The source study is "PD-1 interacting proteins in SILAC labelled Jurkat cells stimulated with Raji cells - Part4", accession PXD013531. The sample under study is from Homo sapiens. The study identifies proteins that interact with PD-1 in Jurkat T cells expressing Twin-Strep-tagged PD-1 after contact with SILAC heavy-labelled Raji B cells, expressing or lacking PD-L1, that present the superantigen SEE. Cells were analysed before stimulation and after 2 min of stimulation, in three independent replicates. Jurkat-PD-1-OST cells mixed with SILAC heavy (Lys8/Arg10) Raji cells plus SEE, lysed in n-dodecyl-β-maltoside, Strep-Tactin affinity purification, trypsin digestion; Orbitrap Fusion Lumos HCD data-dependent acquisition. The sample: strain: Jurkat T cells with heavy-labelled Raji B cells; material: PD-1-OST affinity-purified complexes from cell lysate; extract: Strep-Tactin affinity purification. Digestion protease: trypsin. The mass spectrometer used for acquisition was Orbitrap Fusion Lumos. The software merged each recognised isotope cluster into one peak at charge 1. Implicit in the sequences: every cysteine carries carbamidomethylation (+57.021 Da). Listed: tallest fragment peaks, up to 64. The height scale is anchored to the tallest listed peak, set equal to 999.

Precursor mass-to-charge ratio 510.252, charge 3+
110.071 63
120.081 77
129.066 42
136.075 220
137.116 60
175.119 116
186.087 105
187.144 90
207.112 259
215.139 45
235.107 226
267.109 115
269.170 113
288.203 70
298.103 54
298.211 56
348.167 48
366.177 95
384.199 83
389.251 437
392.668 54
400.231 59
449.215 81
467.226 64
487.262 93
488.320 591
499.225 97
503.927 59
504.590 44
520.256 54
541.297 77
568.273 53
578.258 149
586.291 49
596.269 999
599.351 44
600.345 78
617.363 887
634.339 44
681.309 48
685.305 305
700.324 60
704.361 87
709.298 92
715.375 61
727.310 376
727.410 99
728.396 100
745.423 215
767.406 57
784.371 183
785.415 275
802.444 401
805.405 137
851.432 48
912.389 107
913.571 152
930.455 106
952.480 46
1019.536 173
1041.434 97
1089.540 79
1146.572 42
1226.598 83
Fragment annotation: 175.12 [y1 +R] | 288.20 [y2 +L] | 389.25 [y3 +T] | 488.32 [y4 +V] | 617.36 [y5 +E] | 745.42 [y6 +Q] | 802.44 [y7 +G] | 267.11 [b2 +HE] | 366.18 [b3 +V] | 467.23 [b4 +T] | 596.27 [b5 +E] | 727.31 [b6 +M] | 392.67 [b7(2+) +G] | 912.39 [b8 +Q] | 1041.43 [b9 +E] | 599.35 [y5-18] | 727.41 [y6-18] | 728.40 [y6-17] | 785.42 [y7-17] | 348.17 [b3-18] | 449.22 [b4-18] | 578.26 [b5-18] | 709.30 [b6-18] | 568.27 [a5] | 186.09 [internal GQ] | 187.14 [internal TL-28] | 215.14 [internal TL] | 110.07 [imm(H)]
Candidate sequences:
1) HEVTEMGQEVTLR 0.99
Intensity explained: 63% | Backbone bonds with an ion: 11 of 12 | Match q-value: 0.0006 | Order taken from the database: H1-E2